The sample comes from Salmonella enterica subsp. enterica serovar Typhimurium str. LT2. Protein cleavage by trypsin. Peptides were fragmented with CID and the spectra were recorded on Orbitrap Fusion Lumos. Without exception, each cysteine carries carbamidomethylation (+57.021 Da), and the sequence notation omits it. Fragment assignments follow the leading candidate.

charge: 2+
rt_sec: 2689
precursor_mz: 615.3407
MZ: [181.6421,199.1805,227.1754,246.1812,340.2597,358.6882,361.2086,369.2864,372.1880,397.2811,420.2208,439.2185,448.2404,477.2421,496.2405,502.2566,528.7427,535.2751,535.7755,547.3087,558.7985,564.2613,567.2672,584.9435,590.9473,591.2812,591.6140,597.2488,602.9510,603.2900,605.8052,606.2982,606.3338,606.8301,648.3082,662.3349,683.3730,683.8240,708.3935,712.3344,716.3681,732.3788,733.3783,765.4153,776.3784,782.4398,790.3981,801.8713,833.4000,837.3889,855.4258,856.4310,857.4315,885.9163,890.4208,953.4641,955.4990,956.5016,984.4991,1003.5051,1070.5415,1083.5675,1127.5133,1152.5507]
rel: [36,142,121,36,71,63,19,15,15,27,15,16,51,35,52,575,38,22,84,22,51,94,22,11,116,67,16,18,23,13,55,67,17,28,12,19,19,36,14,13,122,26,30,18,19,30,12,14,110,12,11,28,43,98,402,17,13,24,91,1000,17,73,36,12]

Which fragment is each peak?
[(246.1812, "y2 +VK"), (361.2086, "y3 +D"), (448.2404, "y4 +S"), (547.3087, "y5 +V"), (662.3349, "y6 +D"), (776.3784, "y7 +N"), (833.4000, "y8 +G"), (890.4208, "y9 +G"), (1003.5051, "y10 +L"), (502.2566, "y10++"), (558.7985, "y11++ +I"), (227.1754, "b2 +II"), (340.2597, "b3 +L"), (397.2811, "b4 +G"), (683.3730, "b7 +GND"), (782.4398, "b8 +V"), (984.4991, "b10 +SD"), (1083.5675, "b11 +V"), (765.4153, "b8-NH3"), (199.1805, "a2"), (369.2864, "a4"), (956.5016, "a10"), (606.3338, "prec-H2O++"), (606.8301, "prec-NH3++")]

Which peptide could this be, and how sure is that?
IILGGNDVSDVK
Confidence: 0.99

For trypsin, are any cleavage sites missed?
None.